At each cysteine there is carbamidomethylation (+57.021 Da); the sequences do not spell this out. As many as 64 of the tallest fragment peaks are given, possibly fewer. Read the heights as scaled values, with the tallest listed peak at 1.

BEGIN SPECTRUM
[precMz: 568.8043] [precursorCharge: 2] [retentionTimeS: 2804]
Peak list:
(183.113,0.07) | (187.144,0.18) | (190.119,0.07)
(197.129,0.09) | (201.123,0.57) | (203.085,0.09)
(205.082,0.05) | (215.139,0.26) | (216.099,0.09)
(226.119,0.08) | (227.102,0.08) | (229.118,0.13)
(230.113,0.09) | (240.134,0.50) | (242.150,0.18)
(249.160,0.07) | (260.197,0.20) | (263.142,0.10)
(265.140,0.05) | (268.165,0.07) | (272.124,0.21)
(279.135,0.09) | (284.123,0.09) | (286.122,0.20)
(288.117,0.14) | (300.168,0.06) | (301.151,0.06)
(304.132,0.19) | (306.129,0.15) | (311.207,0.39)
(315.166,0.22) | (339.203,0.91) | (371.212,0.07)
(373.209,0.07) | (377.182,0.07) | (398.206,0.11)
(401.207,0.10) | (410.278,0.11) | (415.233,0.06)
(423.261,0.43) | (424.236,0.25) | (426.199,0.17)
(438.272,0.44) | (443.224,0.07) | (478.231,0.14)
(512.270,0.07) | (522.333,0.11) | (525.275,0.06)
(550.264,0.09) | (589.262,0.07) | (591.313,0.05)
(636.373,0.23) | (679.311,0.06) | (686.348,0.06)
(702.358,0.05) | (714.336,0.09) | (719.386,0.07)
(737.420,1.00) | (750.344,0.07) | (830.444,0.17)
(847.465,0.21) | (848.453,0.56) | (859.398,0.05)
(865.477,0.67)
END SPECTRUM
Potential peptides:
- [Carbamyl]-DIQTNVYIK, 0.99
Modifications: carbamylation on the N-terminus
Elemental formula: C50H81N13O17
Intensity explained: 40%
Taxon: Homo sapiens
Measured neutral mass: 1135.594 Da
Order taken from the database: D1-I2, I8-K9
Labelled peaks:
260.20 → y_2
272.12 → b_2
315.17 → int(TNV)
377.18 → int(NVY)
423.26 → y_3
424.24 → y_7-H2O²⁺
443.22 → int(QTNV)
478.23 → int(TNVY)
522.33 → y_4
636.37 → y_5
686.35 → a_6
714.34 → b_6
737.42 → y_6
847.47 → y_7-H2O
848.45 → y_7-NH3
859.40 → b_7-H2O
865.48 → y_7

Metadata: The specimen is from Homo sapiens. Sample details: run type: fraction series; material: cell lysate tryptic digest; method: 2D SCX-RP UHPLC-MS/MS, short gradients; fraction: SCX flow-through. The digest was prepared with trypsin. Fragmentation: HCD.